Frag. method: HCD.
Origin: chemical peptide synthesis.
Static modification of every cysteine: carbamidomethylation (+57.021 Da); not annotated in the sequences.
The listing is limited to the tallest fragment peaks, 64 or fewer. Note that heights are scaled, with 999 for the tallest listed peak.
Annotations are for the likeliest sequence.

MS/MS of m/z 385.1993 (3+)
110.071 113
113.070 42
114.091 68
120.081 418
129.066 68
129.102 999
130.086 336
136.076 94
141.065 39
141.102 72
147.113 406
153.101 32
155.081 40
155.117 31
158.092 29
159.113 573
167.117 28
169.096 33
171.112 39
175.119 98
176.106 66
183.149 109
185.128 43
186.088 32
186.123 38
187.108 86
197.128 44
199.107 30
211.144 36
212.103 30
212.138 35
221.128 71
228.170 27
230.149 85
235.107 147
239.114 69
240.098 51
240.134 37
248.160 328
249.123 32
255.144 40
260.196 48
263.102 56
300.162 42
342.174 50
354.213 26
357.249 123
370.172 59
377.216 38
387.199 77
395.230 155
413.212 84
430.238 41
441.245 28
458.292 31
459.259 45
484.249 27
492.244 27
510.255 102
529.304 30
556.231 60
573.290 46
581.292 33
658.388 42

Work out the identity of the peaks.
y1 +K at 147.113 | y2 +T at 248.160 | y3 +F at 395.230 | y4 +D at 510.255 | y5 +A at 581.292 | y9^2 at 484.249 | b2 +SV at 187.108 | b5 +KGS at 459.259 | y1-H2O at 129.102 | y1-NH3 at 130.086 | y2-H2O at 230.149 | y3-H2O at 377.216 | y4-H2O at 492.244 | b2-H2O at 169.096 | b4-H2O at 354.213 | b5-H2O at 441.245 | b5-H2O^2 at 221.128 | a2 at 159.113 | internal NA-CO at 158.092 | internal NA at 186.088 | internal KG at 186.123 | internal VK at 228.170 | internal DF-CO at 235.107 | internal FT at 249.123 | internal DF at 263.102 | internal KGSN at 387.199 | Imm-F at 120.081

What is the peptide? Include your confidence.
SVKGSNADFTK
Reliability: very strong, 99%